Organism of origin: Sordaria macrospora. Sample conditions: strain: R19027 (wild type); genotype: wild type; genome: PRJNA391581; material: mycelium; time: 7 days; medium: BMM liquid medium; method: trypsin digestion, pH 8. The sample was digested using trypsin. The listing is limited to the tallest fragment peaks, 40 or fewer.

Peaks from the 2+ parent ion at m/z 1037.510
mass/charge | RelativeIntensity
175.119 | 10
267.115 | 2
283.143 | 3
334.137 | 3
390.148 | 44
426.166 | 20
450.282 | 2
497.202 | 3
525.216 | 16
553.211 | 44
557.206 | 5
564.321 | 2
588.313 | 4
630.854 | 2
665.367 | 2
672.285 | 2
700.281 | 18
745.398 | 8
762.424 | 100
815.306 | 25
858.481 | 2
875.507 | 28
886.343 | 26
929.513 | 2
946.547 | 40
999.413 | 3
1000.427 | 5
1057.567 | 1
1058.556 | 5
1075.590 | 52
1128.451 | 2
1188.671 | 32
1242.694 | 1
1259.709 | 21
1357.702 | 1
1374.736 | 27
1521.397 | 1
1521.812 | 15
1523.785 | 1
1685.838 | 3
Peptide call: (-17.03)-QFMYFDALEALPTNFKR [confident]
Mods: cyclisation to pyroglutamate on the N-terminus
Chemical formula: C98H140N22O26S
Theoretical neutral mass: 2073.0030 Da
Explained intensity: 96%
Bonds covered: 13 of 16
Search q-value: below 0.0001
Measured neutral mass: 2073.005 Da
Residues whose order the peaks leave open: Q1-M3, F15-K16
What each peak is: 762.424 -> y6; 1075.590 -> y9; 553.211 -> b4; 390.148 -> b3; 946.547 -> y8; 1188.671 -> y10; 875.507 -> y7; 1374.736 -> y12; 886.343 -> b7; 815.306 -> b6; 1259.709 -> y11; 426.166 -> int(YFD); 700.281 -> b5; 525.216 -> a4; 1521.812 -> y13; 175.119 -> y1; 745.398 -> y6-NH3; 557.206 -> int(MYFD); 1058.556 -> y9-NH3; 588.313 -> int(PTNFK); 497.202 -> int(YFDA); 334.137 -> int(FDA); 450.282 -> y3; 672.285 -> a5; 665.367 -> y5; 564.321 -> y4; 858.481 -> y7-NH3; 929.513 -> y8-NH3; 1357.702 -> y12-NH3